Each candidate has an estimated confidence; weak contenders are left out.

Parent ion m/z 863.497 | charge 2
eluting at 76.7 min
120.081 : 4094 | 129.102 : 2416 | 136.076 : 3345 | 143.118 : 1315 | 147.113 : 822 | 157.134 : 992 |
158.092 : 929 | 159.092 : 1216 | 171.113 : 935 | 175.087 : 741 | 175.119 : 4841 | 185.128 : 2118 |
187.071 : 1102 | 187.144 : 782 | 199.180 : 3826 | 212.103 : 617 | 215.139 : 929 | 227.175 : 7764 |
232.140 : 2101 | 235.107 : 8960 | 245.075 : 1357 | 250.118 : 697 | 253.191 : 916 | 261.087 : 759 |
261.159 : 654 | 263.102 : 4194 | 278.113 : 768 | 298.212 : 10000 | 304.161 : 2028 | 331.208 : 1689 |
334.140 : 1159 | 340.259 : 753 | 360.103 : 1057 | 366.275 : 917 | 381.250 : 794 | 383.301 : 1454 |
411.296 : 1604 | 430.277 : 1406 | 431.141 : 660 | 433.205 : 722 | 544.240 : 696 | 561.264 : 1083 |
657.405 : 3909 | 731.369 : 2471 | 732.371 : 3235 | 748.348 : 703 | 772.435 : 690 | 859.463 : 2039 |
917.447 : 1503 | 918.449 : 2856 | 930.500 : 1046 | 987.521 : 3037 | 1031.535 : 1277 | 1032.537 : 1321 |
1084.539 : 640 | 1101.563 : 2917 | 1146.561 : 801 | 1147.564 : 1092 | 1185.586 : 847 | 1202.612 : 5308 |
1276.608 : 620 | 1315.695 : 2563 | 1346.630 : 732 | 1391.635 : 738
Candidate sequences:
* LLALLTNGASDNIVVGR (0.99)
Mods: none; Elemental formula: C75H132N22O24; Intensity explained: 51%; Bonds covered: 14 of 16; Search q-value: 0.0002; Protein: EF-hand domain-containing protein (TDE_2178, Q73KN9); Location: 447-463; Precursor neutral mass: 1724.979 Da; Stretches of unproven order: N12-I13
Interpreted peaks: 175.119 y1 | 232.140 y2 | 331.208 y3 | 430.277 y4 | 657.405 y6 | 772.435 y7 | 859.463 y8 | 930.500 y9 | 987.521 y10 | 1101.563 y11 | 1202.612 y12 | 1315.695 y13 | 227.175 b2 | 298.212 b3 | 411.296 b4 | 158.092 y1-NH3 | 1084.539 y11-NH3 | 1185.586 y12-NH3 | 199.180 a2 | 383.301 a4 | 157.134 internal LA-CO | 185.128 internal LA | 187.144 internal LT-CO | 215.139 internal LT

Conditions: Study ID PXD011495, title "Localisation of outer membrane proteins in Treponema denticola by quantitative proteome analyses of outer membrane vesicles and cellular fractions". The origin of the sample is Treponema denticola ATCC 35405. Conditions of this sample: strain: ATCC 35405. The protein sample was treated with trypsin for digestion. Spectra were acquired on Q Exactive.